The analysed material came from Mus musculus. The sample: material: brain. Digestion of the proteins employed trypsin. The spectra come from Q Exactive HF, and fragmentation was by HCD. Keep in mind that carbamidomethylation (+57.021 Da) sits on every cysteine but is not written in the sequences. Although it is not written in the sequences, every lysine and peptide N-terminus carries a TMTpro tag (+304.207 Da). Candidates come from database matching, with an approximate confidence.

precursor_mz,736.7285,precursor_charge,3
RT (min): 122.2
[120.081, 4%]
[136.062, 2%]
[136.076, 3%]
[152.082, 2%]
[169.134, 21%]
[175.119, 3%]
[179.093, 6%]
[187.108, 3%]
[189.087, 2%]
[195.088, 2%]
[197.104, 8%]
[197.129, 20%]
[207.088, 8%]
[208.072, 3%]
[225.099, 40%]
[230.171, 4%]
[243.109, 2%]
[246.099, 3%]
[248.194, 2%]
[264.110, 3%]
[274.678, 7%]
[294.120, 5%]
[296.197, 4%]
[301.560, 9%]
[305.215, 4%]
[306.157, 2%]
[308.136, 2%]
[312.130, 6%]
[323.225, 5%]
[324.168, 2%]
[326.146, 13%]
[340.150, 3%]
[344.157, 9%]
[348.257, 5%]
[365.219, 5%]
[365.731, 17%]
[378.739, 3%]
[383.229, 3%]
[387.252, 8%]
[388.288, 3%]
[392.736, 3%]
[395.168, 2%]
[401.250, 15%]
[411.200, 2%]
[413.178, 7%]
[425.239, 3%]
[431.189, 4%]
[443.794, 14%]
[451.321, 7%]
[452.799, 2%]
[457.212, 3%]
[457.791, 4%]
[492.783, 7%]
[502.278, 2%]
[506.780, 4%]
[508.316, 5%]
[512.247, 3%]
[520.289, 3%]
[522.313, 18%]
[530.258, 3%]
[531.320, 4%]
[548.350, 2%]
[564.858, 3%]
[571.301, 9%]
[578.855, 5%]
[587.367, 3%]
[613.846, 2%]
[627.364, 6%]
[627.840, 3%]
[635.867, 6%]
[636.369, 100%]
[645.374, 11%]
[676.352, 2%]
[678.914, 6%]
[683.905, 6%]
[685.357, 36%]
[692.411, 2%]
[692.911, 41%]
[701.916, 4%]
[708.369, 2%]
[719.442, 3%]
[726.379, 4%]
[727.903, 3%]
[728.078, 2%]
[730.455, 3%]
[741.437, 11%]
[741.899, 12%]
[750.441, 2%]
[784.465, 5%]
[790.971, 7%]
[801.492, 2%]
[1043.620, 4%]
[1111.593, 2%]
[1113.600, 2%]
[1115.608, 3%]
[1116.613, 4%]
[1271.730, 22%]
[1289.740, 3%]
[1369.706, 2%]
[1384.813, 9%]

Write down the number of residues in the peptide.
Length: 17 residues.

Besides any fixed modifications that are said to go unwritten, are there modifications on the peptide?
Yes - phosphorylation on S4.

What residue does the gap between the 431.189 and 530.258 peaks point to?
The two peaks differ by 99.069; this matches valine (V), residue mass 99.068.

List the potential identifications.
1. SRLS[Phospho]AIEIDIPVVSHST (0.99)

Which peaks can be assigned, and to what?
* 169.134 = int. PV-CO
* 187.108 = int. VS
* 189.087 = y2-H2O
* 197.104 = int. SH-CO
* 197.129 = int. PV
* 207.088 = int. SH-H2O
* 225.099 = int. SH
* 274.678 = b2++
* 294.120 = int. SHS-H2O
* 296.197 = int. PVV
* 305.215 = whole tag
* 306.157 = int. VSH-H2O
* 312.130 = int. SHS
* 324.168 = int. VSH
* 326.146 = y3-H2O
* 344.157 = y3
* 365.731 = b4-H3PO4++
* 383.229 = int. PVVS
* 401.250 = b5-H3PO4++
* 411.200 = int. VSHS
* 413.178 = y4-H2O
* 425.239 = int. DIPV
* 431.189 = y4
* 457.791 = b6-H3PO4++
* 506.780 = b6++
* 512.247 = y5-H2O
* 520.289 = int. PVVSH
* 522.313 = b7-H3PO4++
* 530.258 = y5
* 531.320 = b2-NH3
* 548.350 = b2
* 571.301 = b7++
* 578.855 = b8-H3PO4++
* 627.840 = b8++
* 636.369 = b9-H3PO4++
* 676.352 = b9-H2O++
* 685.357 = b9++
* 692.911 = b10-H3PO4++
* 708.369 = y7-H2O
* 726.379 = y7
* 730.455 = b4-H3PO4
* 741.437 = b11-H3PO4++
* 741.899 = b10++
* 790.971 = b12-H3PO4++
* 801.492 = b5-H3PO4
* 1043.620 = b7-H3PO4
* 1271.730 = b9-H3PO4
* 1369.706 = b9
* 1384.813 = b10-H3PO4

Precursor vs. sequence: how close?
Using the theoretical m/z of 736.7247, one obtains an error of +5.1 ppm.

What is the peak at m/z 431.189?
Peak m/z 431.189 -> y4: the last 4 residues (SHST), charge 1+.

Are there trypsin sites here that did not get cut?
1: after R2.